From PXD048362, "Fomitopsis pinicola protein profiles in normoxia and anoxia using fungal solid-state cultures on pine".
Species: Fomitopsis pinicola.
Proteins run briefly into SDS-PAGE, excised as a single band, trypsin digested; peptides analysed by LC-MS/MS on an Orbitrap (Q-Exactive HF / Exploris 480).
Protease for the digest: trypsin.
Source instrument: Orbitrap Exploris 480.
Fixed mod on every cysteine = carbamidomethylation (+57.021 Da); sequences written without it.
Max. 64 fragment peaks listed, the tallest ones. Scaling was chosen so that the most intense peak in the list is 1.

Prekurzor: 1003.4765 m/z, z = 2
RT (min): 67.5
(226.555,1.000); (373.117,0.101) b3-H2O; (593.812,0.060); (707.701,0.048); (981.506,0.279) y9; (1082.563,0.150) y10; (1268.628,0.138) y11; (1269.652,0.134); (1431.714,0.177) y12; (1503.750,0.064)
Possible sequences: {"ENM[+15.9949]LAYWTPEVANQPAR": "90%"}
Modifications: oxidation on M3 | Calculated monoisotopic mass: 2004.9364 Da | Mass error: +1.0 ppm | Bonds covered: 4 of 16 | Neutral mass: 2004.938 Da